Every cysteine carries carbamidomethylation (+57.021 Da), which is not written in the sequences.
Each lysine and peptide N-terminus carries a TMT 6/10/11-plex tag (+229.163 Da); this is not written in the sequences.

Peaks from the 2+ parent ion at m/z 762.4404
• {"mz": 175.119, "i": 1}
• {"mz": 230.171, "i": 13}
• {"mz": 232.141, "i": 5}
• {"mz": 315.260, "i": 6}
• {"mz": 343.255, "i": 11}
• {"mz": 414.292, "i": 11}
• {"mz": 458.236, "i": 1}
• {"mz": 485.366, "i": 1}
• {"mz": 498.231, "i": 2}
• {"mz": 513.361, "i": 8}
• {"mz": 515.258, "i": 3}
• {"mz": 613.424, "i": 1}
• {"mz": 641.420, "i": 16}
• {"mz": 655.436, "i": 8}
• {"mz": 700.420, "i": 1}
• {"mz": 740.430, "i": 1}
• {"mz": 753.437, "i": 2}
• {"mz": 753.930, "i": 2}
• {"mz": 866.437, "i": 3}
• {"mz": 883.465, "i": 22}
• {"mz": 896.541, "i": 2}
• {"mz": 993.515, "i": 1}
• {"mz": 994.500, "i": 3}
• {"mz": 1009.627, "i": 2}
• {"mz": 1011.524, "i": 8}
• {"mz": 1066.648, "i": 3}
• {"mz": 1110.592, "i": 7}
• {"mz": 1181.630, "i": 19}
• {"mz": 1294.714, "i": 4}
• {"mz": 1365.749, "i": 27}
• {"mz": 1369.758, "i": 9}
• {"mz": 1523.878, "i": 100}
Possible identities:
- IAVQPGTLGPQ[Deamidated]GR | 0.98
Mass error: -0.5 ppm | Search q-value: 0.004 | Taxon: Mus musculus
Marked peaks: 175.119 -> y1, 232.141 -> y2, 458.236 -> y4, 515.258 -> y5, 883.465 -> y9, 1011.524 -> y10, 1110.592 -> y11, 1181.630 -> y12, 343.255 -> b1, 414.292 -> b2, 513.361 -> b3, 641.420 -> b4, 896.541 -> b7, 1009.627 -> b8, 1066.648 -> b9, 498.231 -> y5-NH3, 866.437 -> y9-NH3, 993.515 -> y10-H2O, 994.500 -> y10-NH3, 315.260 -> a1, 485.366 -> a3, 613.424 -> a4, 753.437 -> p-H2O 2+, 753.930 -> p-NH3 2+, 1523.878 -> p, 230.171 -> cleaved tag

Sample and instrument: Taxon: Mus musculus. Experimental condition: strain: C57BL/6J background; material: liver; tmt channels: wild type and ob/ob mouse livers. Enzyme used for proteolysis: trypsin. Tandem mass spectra were obtained on Orbitrap Fusion Lumos. Note that fragments of known charge are reported as if singly charged.